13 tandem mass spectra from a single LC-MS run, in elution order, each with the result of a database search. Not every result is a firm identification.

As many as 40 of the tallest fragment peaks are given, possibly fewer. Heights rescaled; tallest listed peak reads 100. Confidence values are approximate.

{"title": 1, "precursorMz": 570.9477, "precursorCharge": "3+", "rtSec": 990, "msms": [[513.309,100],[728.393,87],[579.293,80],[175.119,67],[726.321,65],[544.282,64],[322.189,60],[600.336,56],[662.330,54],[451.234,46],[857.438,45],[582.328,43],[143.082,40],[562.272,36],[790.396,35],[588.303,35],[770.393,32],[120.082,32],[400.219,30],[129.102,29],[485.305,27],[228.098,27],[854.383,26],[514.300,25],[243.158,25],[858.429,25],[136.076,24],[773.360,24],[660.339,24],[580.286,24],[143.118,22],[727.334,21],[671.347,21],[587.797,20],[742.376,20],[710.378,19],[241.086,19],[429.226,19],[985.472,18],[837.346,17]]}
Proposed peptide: unknown
Observed mass: 1709.821 Da

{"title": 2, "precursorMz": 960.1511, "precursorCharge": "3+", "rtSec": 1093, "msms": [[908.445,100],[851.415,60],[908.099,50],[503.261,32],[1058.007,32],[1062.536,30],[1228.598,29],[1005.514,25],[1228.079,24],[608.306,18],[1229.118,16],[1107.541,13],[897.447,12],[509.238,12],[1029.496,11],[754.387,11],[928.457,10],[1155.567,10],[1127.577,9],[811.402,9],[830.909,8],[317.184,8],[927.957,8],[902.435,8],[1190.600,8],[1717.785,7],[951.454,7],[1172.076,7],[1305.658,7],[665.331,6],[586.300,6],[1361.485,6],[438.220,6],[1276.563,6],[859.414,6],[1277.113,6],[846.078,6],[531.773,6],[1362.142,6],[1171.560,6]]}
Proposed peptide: IVNVS[Phospho]LADLRGGNRPNTGPLYTEADR
Confidence in the match: 0.45
Alternative assignments: other (0.55)
Observed mass: 2877.431 Da
Ion assignments: y23 3+ (851.415); b9 (1005.514); y17-H2O 2+ (928.457); y15 2+ (830.909); y16 2+ (859.414)

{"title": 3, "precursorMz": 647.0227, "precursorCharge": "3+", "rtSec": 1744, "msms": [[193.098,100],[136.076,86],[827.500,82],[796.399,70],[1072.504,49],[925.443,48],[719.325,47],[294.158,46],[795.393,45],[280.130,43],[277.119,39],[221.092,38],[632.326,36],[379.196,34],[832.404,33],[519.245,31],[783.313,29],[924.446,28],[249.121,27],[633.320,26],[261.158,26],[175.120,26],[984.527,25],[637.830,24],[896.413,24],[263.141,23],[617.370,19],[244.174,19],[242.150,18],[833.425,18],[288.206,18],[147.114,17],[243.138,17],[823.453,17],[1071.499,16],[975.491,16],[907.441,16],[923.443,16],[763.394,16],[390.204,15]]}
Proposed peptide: K[Formyl]HLEINPDHPIVETLR
Confidence in the match: 0.40
Alternative assignments: other (0.60)
Observed mass: 1938.046 Da
Ion assignments: y7 (827.500); b2 (294.158); y1 (175.120); y5 (617.370); y2 (288.206); y14 2+ (823.453); b8 (975.491)

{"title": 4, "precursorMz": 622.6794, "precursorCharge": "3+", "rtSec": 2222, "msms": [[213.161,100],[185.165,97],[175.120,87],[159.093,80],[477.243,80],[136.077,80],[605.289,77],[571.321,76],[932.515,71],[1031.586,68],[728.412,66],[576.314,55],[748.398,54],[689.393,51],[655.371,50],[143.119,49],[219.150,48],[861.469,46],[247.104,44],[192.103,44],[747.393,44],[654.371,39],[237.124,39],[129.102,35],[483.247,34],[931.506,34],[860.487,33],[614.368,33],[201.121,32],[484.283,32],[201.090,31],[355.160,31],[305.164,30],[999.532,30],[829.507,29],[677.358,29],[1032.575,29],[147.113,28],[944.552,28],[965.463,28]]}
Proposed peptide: [Formyl]-LDKSQIHDIVLVGGSTR
Confidence in the match: 0.30
Alternative assignments: LDK[Formyl]SQIHDIVLVGGSTR (0.10); other (0.60)
The fragments leave the site open.
Observed mass: 1865.016 Da
Ion assignments (first sequence): y1 (175.120); y5 (477.243); y6 (576.314); y7 (689.393); b8 2+ (483.247); y10-NH3 (999.532); b8 (965.463)

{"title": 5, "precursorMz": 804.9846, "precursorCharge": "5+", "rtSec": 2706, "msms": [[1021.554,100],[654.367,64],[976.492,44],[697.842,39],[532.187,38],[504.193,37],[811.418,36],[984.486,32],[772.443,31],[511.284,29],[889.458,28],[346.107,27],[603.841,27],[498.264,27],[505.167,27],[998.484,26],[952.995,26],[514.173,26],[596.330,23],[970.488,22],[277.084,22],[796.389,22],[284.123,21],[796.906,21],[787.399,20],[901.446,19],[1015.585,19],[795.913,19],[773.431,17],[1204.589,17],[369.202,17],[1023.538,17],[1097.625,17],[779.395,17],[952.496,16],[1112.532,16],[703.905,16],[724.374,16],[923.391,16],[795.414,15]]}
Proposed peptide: EM[Oxidation]SWIADTYASTIGHYDINAHAC[Trioxidation]VTGKPISQGGIHGR
Confidence in the match: 0.35
Alternative assignments: other (0.65)
Observed mass: 4019.887 Da
Ion assignments: y10 (1021.554); y13 2+ (654.367); b4-H2O (532.187); y8 (811.418); y10 2+ (511.284); b3-H2O (346.107); y12 2+ (603.841); y6 (596.330); b2 (277.084); y3 (369.202); y20-H2O 2+ (1023.538); y15 2+ (779.395); y14 2+ (703.905); y7 (724.374)

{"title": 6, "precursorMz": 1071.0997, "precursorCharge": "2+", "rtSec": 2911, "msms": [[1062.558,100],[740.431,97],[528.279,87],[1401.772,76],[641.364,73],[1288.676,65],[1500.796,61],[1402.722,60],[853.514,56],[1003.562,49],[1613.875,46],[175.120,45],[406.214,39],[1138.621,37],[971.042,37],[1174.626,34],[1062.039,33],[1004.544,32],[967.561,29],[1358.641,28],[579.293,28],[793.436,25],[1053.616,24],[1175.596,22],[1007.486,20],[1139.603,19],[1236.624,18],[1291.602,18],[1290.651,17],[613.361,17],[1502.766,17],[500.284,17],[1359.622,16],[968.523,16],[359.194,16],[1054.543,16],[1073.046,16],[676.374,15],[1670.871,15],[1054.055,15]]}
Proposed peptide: AENGK[Dimethyl]LVINGNPITIFQER
Confidence in the match: 0.85
Alternative assignments: other (0.15)
Mods: dimethylation on K5
Observed mass: 2140.185 Da
Order not fixed by the main ion series: A1-E2, N3-K5, G10-N11, P12-I15, F16-E18
Ion assignments: p-NH3 2+ (1062.558); b7 (740.431); b5 (528.279); y12 (1401.772); b6 (641.364); y11 (1288.676); y13 (1500.796); b8 (853.514); y8 (1003.562); y14 (1613.875); y1 (175.120); b11 (1138.621); y17 2+ (971.042); y10 (1174.626); b9 (967.561); y4 (579.293); a5 (500.284)

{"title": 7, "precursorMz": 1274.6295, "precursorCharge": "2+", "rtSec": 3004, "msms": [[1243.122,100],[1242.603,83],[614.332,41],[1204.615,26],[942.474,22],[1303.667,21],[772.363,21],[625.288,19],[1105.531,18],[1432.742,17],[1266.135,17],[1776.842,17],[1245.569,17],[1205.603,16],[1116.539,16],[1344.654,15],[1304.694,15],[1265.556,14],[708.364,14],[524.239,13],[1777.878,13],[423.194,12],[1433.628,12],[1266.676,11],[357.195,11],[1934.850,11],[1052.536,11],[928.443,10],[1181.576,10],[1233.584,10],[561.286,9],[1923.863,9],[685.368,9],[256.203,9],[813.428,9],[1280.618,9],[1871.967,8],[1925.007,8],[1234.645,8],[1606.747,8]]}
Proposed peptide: IK[Methyl]WGDAGAEYVVESTGVFTTM[Oxidation]EK
Confidence in the match: 0.85
Alternative assignments: other (0.15)
Mods: methylation on K2 and oxidation on M21
Observed mass: 2547.244 Da
Order not fixed by the main ion series: I1-K2, W3-D5, G7-A8, S14-T15, G16-V17, M21-K23
Ion assignments: b5 (614.332); b11 (1204.615); b9 (942.474); b12 (1303.667); y6 (772.363); y5 (625.288); b10 (1105.531); y11 (1245.569); y10 (1116.539); y12 (1344.654); y4 (524.239); y3 (423.194); y8 (928.443); y11-CH4SO (1181.576); y5-CH4SO (561.286); b6 (685.368); b2 (256.203); b8 (813.428); y14 (1606.747)

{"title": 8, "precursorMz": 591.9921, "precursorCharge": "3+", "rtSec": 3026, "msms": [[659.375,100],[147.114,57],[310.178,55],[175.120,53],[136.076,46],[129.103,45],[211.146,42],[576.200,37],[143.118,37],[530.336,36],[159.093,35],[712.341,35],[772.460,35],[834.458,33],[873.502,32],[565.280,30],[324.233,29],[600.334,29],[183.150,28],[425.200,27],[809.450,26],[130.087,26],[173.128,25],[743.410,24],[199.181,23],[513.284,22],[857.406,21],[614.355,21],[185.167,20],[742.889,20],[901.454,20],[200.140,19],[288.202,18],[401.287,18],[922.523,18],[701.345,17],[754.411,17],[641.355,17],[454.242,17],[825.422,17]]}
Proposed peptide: VTK[Methyl]EQWDTIEELIR
Confidence in the match: 0.60
Alternative assignments: VTKE[Methyl]QWDTIEELIR (0.20); other (0.20)
The fragments leave the site open.
Observed mass: 1772.954 Da
Ion assignments (first sequence): y5 (659.375); y1 (175.120); y4 (530.336); imm(W) (159.093); y6 (772.460); y7 (873.502); b5 (600.334); a2 (173.128); b7 (901.454); y2 (288.202); y3 (401.287); y5-H2O (641.355)

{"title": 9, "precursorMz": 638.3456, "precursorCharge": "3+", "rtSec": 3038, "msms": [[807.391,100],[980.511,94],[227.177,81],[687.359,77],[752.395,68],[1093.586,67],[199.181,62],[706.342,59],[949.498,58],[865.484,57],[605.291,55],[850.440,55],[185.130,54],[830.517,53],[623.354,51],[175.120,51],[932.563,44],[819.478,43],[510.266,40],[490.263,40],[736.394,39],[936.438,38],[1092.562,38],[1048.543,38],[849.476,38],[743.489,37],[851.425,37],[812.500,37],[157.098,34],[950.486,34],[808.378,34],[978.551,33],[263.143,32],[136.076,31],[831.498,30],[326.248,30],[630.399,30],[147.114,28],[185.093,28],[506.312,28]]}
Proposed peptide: K[Methyl]LFIGGLSFETTDDSLR
Confidence in the match: 0.80
Alternative assignments: other (0.20)
Observed mass: 1912.015 Da
Ion assignments: y7 (807.391); y6 (706.342); y5 (605.291); b8 (830.517); y1 (175.120); y4 (490.263); y8 (936.438); b7 (743.489); b8-H2O (812.500); b6 (630.399)

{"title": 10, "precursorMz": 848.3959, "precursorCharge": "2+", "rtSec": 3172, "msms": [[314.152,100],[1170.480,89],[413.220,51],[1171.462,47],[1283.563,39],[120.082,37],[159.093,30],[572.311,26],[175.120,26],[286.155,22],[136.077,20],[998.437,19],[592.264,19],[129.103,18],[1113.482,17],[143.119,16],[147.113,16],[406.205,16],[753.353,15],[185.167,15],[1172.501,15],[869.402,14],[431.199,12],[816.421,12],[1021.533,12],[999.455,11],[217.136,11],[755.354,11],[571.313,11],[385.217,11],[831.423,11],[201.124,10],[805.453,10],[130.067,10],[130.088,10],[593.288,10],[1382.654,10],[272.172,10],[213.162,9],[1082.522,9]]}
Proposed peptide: [Formyl]-WVVIGDENYGEGSSR
Confidence in the match: 0.85
Alternative assignments: other (0.15)
Mods: formylation on the N-terminus
Observed mass: 1694.777 Da
Order not fixed by the main ion series: W1-V2, G5-D6, E7-Y9, G10-E11, G12-S14
Ion assignments: b2 (314.152); y11 (1170.480); b3 (413.220); y12 (1283.563); imm(W) (159.093); y1 (175.120); a2 (286.155); imm(Y) (136.077); y9 (998.437); y6 (592.264); y4 (406.205); internal VI-CO (185.167); a3 (385.217); internal VI (213.162)

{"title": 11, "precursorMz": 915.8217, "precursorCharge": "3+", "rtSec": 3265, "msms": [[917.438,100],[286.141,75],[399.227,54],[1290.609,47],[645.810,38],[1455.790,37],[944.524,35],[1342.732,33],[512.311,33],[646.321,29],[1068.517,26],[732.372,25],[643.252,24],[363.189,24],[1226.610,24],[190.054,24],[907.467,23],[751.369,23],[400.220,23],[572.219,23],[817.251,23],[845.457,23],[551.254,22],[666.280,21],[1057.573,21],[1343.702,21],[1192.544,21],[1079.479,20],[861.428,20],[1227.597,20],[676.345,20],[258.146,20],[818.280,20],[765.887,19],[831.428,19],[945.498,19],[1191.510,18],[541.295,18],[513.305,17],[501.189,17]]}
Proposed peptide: DAVLLVFANK[Dimethyl]QDLPNAM[Oxidation]NAAEITDK
Confidence in the match: 0.30
Alternative assignments: other (0.70)
Observed mass: 2744.443 Da
Ion assignments: b3 (286.141); b4 (399.227); y12 (1290.609); y12 2+ (645.810); b12 (1342.732); b5 (512.311); y3 (363.189); y12-CH4SO (1226.610); internal K[Dimethyl]QD (400.220); y8 (861.428); y6 (676.345); a3 (258.146); internal K[Dimethyl]QDL (513.305)

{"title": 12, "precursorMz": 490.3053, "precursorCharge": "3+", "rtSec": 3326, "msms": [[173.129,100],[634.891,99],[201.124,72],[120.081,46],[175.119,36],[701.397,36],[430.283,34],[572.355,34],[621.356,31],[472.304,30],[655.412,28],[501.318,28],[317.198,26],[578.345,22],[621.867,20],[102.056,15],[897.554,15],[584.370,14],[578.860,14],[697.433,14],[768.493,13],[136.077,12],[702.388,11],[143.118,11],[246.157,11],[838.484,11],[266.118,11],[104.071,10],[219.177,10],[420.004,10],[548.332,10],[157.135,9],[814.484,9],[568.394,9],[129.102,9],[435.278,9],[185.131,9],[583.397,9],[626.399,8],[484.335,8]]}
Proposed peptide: SLLNK[Dimethyl]AIEAALAAR
Confidence in the match: 0.85
Alternative assignments: other (0.15)
Mods: dimethylation on K5
Observed mass: 1467.894 Da
Order not fixed by the main ion series: S1-L2, N4-A6
Ion assignments: a2 (173.129); y12 2+ (634.891); b2 (201.124); y1 (175.119); y7 (701.397); y4 (430.283); y6 (572.355); b6 (655.412); y5 (501.318); y3 (317.198); y11 2+ (578.345); imm(E) (102.056); b8 (897.554); b7 (768.493); y2 (246.157); internal AI-CO (157.135); y8 (814.484); internal AI (185.131)

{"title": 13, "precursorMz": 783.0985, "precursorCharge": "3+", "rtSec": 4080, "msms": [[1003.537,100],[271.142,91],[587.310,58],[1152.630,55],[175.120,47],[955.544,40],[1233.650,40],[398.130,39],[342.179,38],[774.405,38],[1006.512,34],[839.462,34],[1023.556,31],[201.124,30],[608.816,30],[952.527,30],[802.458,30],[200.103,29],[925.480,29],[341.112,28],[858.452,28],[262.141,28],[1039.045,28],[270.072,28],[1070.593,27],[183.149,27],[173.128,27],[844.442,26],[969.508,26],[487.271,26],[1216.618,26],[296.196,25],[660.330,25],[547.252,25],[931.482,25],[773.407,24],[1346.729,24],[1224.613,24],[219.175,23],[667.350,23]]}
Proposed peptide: unassigned
Observed mass: 2346.274 Da

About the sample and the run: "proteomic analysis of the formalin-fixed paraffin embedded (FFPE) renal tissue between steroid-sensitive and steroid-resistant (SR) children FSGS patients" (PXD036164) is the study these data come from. The sample was sourced from Homo sapiens. Pediatric focal segmental glomerulosclerosis patients were compared by steroid response to find proteins and pathways linked to steroid resistance. Formalin-fixed paraffin-embedded renal biopsies from steroid-sensitive and steroid-resistant patients were profiled by label-free LC-MS/MS proteomics. The sample: material: kidney biopsy, formalin-fixed paraffin-embedded; clinical group: focal segmental glomerulosclerosis (children). The digesting enzyme was trypsin. Spectra were acquired by HCD fragmentation; the instrument was Q Exactive HF.